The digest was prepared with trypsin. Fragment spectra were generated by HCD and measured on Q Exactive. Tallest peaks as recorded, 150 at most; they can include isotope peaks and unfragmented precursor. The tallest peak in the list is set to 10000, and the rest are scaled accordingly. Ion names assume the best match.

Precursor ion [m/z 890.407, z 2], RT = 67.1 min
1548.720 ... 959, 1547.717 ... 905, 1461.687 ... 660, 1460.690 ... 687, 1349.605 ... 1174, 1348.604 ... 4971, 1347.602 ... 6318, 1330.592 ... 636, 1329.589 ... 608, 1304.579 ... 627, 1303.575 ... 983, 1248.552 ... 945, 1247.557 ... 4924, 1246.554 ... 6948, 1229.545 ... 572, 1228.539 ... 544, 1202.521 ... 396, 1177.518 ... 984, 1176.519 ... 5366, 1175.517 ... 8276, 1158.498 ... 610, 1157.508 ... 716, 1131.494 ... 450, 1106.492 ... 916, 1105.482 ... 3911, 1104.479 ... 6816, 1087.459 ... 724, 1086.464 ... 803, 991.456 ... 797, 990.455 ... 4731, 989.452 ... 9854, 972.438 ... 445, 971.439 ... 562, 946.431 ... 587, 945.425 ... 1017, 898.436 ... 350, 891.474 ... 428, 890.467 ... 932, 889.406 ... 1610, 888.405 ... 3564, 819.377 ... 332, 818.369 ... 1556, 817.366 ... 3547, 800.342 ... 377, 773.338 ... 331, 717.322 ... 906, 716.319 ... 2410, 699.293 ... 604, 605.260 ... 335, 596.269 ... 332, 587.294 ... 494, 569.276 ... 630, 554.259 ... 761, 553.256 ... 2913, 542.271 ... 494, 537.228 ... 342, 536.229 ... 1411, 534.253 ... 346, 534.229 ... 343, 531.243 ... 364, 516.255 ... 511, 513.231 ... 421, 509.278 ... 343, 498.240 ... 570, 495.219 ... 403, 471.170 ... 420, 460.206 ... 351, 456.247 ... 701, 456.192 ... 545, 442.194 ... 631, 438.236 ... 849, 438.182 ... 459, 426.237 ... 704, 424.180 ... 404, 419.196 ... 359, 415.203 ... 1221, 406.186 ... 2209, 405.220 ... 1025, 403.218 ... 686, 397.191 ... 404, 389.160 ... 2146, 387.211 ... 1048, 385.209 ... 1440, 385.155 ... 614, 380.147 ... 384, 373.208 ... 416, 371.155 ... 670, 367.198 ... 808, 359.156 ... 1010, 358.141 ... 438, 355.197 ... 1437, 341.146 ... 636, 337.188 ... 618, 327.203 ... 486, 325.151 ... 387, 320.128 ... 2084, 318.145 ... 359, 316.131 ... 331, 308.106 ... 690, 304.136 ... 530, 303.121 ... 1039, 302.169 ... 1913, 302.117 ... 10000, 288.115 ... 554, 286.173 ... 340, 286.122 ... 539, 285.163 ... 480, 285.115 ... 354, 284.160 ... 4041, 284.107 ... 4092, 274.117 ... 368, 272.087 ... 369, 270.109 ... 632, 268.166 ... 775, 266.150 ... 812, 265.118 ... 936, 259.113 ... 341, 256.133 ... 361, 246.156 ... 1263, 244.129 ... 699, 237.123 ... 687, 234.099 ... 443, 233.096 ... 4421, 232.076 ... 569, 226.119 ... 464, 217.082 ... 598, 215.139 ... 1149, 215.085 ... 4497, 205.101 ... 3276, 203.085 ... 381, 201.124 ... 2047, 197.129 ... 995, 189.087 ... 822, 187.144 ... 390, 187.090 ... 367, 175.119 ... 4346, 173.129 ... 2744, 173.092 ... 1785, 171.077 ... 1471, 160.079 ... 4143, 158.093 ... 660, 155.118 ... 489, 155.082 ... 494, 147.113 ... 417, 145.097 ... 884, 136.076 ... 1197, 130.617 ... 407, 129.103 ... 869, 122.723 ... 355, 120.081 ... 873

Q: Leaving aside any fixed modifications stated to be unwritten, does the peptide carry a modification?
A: Yes, carbamidomethylation on C14.

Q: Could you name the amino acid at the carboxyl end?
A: R, that is, arginine.

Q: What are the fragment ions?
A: 175.12 (y1 +R), 246.16 (y2 +A), 406.19 (y3 +C(cam)), 553.26 (y4 +F), 716.32 (y5 +Y), 817.37 (y6 +T), 888.41 (y7 +A), 989.45 (y8 +T), 1104.48 (y9 +D), 1175.52 (y10 +A), 1246.55 (y11 +A), 1347.60 (y12 +T), 1460.69 (y13 +L), 1547.72 (y14 +S), 233.10 (b2 +MT), 320.13 (b3 +S), 158.09 (y1-NH3), 389.16 (y3-NH3), 536.23 (y4-NH3), 699.29 (y5-NH3), 800.34 (y6-NH3), 971.44 (y8-H2O), 1086.46 (y9-H2O), 1157.51 (y10-H2O), 1228.54 (y11-H2O), 1329.59 (y12-H2O), 215.09 (b2-H2O), 302.12 (b3-H2O), 415.20 (b4-H2O), 516.26 (b5-H2O), 205.10 (a2), 145.10 (TA-CO internal), 155.08 (TA-H2O internal), 171.08 (TS-H2O internal), 173.09 (TA internal), 173.13 (SL-CO internal), 187.14 (LT-CO internal), 189.09 (TS internal), 197.13 (LT-H2O internal), 201.12 (SL internal), 215.14 (LT internal), 217.08 (DT internal), 226.12 (TAA-H2O internal), 232.08 (C(cam)A internal), 237.12 (TY-CO internal), 244.13 (TAA internal), 265.12 (TY internal), 284.16 (TSL-H2O internal), 302.17 (TSL internal), 308.11 (FC(cam) internal), 359.16 (TAAD internal), 373.21 (SLTA internal), 403.22 (TSLT internal), 471.17 (YFC(cam) internal), 120.08 (imm. F), 136.08 (imm. Y), 234.10 (b2 M+1), 285.16 (TSL-H2O internal M+1), 303.12 (b3-H2O M+1), 537.23 (y4-NH3 M+1), 554.26 (y4 M+1), 717.32 (y5 M+1), 818.37 (y6 M+1), 819.38 (y6 M+2), 889.41 (y7 M+1), 972.44 (y8-H2O M+1), 990.46 (y8 M+1), 991.46 (y8 M+2), 1087.46 (y9-H2O M+1), 1105.48 (y9 M+1), 1106.49 (y9 M+2), 1176.52 (y10 M+1), 1177.52 (y10 M+2), 1229.55 (y11-H2O M+1), 1247.56 (y11 M+1), 1248.55 (y11 M+2), 1330.59 (y12-H2O M+1), 1348.60 (y12 M+1), 1349.61 (y12 M+2), 1461.69 (y13 M+1), 1548.72 (y14 M+1)

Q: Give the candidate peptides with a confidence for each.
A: MTSLTAADTATYFC(cam)AR
Match probability: 99%

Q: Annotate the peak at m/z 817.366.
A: The peak at m/z 817.366 is assigned to y6, which represents the last 6 residues (TYFCAR), charge 1+.